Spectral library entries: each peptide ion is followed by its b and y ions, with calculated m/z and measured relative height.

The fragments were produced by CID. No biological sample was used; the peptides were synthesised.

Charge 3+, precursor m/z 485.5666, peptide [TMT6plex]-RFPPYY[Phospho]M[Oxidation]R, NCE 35
(175.119 36) "y1"
(193.639 61) "b1++"
(267.173 100) "b2++"
(283.096 2) "y3++"
(315.700 27) "b3++"
(322.154 4) "y2"
(364.627 22) "y4++"
(386.271 44) "b1"
(413.154 10) "y5++"
(445.758 22) "b5++"
(461.680 94) "y6++"
(533.340 38) "b2"
(535.214 9) "y7++"
(565.184 17) "y3"
(567.273 49) "b6++"
(630.393 6) "b3"
(640.790 80) "b7++"
(728.247 13) "y4"
(825.300 30) "y5"
(922.353 48) "y6"

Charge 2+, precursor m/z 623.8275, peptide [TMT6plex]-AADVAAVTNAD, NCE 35
(301.207 6) "b1"
(319.125 6) "y3"
(420.173 26) "y4"
(487.271 3) "b3"
(519.241 13) "y5"
(586.340 35) "b4"
(590.278 16) "y6"
(657.377 10) "b5"
(661.315 6) "y7"
(728.414 23) "b6"
(827.482 100) "b7"
(928.530 16) "b8"
(1042.573 3) "b9"

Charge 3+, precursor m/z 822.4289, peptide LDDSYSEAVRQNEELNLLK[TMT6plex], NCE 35
(376.276 34) "y1"
(489.360 66) "y2"
(601.353 5) "y8++"
(602.444 20) "y3"
(632.794 2) "b11++"
(665.382 2) "y9++"
(689.815 12) "b12++"
(716.487 29) "y4"
(743.433 15) "y10++"
(754.337 2) "b13++"
(792.967 7) "y11++"
(810.315 2) "b7"
(828.486 7) "y12++"
(829.571 10) "y5"
(875.400 22) "b15++"
(881.352 5) "b8"
(893.007 5) "y13++"
(932.421 20) "b16++"
(936.523 7) "y14++"
(958.613 5) "y6"
(980.421 32) "b9"
(988.963 100) "b17++"
(1018.055 2) "y15++"
(1045.505 34) "b18++"
(1061.571 2) "y16++"
(1087.656 10) "y7"
(1119.084 5) "y17++"
(1136.522 5) "b10"

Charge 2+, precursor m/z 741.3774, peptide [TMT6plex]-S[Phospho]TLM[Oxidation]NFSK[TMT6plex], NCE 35
(376.276 60) "y1"
(397.169 39) "b1"
(436.231 4) "y5++"
(463.308 44) "y2"
(492.773 1) "y6++"
(498.216 9) "b2"
(543.297 3) "y7++"
(610.376 45) "y3"
(611.300 29) "b3"
(724.419 100) "y4"
(758.336 19) "b4"
(871.455 34) "y5"
(872.379 27) "b5"
(984.539 27) "y6"
(1019.447 18) "b6"
(1085.586 49) "y7"
(1106.479 7) "b7"

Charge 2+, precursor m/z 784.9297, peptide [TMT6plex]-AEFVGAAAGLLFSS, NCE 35
(340.150 11) "y3"
(430.250 5) "b2"
(453.234 26) "y4"
(566.318 5) "y5"
(577.318 11) "b3"
(623.340 21) "y6"
(676.387 42) "b4"
(694.377 37) "y7"
(765.414 26) "y8"
(804.445 37) "b6"
(875.482 53) "b7"
(893.473 21) "y10"
(946.520 53) "b8"
(992.541 5) "y11"
(1003.541 37) "b9"
(1116.625 100) "b10"
(1229.709 53) "b11"

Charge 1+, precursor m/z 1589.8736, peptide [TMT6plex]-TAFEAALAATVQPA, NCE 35
(749.403 15) "b5"
(820.440 21) "b6"
(1004.561 58) "b8"
(1075.599 79) "b9"
(1176.646 26) "b10"
(1259.663 1) "y13"
(1275.715 8) "b11"
(1403.773 100) "b12"
(1500.826 1) "b13"

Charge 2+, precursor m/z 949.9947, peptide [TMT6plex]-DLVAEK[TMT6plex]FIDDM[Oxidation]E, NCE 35
(345.197 7) "b1"
(458.281 8) "b2"
(557.350 9) "b3"
(557.847 13) "b6++"
(628.387 6) "b4"
(631.381 16) "b7++"
(687.924 23) "b8++"
(745.437 100) "b9++"
(757.429 10) "b5"
(785.302 1) "y6"
(802.950 95) "b10++"
(876.468 5) "b11++"
(1114.687 5) "b6"
(1142.560 5) "y7"
(1261.756 4) "b7"
(1271.603 3) "y8"
(1342.640 6) "y9"
(1374.840 3) "b8"
(1441.708 2) "y10"
(1489.867 1) "b9"
(1554.792 3) "y11"

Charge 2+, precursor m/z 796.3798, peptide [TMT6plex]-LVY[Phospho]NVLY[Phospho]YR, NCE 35
(338.182 28) "y2"
(343.254 77) "b1"
(397.186 1) "y5++"
(442.323 39) "b2"
(454.207 2) "y6++"
(575.722 8) "y7++"
(581.212 94) "y3"
(625.256 15) "y8++"
(685.352 39) "b3"
(694.296 56) "y4"
(799.395 12) "b4"
(898.464 67) "b5"
(907.407 27) "y6"
(1011.548 100) "b6"
(1150.437 38) "y7"
(1249.505 65) "y8"
(1254.577 37) "b7"
(1417.641 27) "b8"

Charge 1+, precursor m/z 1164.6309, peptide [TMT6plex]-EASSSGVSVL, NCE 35
(359.213 14) "b1"
(430.250 23) "b2"
(517.282 24) "b3"
(604.314 22) "b4"
(691.346 23) "b5"
(748.367 69) "b6"
(806.425 3) "y9"
(847.436 100) "b7"
(934.468 40) "b8"
(1033.536 23) "b9"

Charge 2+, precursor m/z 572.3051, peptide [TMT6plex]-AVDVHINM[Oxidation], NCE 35
(166.053 2) "y1"
(280.096 25) "y2"
(301.207 2) "b1"
(376.219 50) "b5++"
(393.180 15) "y3"
(400.276 2) "b2"
(432.761 22) "b6++"
(489.782 53) "b7++"
(515.303 100) "b3"
(530.239 20) "y4"
(614.371 23) "b4"
(629.308 61) "y5"
(744.334 1) "y6"
(751.430 45) "b5"
(864.514 57) "b6"
(978.557 4) "b7"

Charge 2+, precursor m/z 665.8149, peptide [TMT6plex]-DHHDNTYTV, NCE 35
(219.134 6) "y2"
(345.197 29) "b1"
(367.675 6) "b4++"
(382.197 6) "y3"
(425.190 34) "y7++"
(475.220 43) "b6++"
(482.256 23) "b2"
(483.245 9) "y4"
(493.720 11) "y8++"
(556.752 83) "b7++"
(597.288 20) "y5"
(607.275 100) "b8++"
(619.315 46) "b3"
(734.342 31) "b4"
(848.385 11) "b5"
(849.374 23) "y7"
(949.432 14) "b6"
(986.433 14) "y8"
(1112.496 9) "b7"

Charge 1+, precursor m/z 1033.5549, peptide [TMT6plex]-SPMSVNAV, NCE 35
(317.202 10) "b1"
(414.255 1) "b2"
(489.267 1) "y5"
(545.295 23) "b3"
(632.328 59) "b4"
(717.360 47) "y7"
(731.396 66) "b5"
(845.439 90) "b6"
(916.476 100) "b7"

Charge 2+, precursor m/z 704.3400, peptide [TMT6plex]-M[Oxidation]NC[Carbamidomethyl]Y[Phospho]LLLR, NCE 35
(257.689 2) "y4++"
(288.203 57) "y2"
(377.206 48) "b1"
(379.204 6) "y5++"
(401.287 21) "y3"
(459.219 3) "y6++"
(491.249 13) "b2"
(514.371 19) "y4"
(651.279 65) "b3"
(757.401 12) "y5"
(894.309 21) "b4"
(917.431 31) "y6"
(1007.393 36) "b5"
(1031.474 84) "y7"
(1120.477 59) "b6"
(1233.561 100) "b7"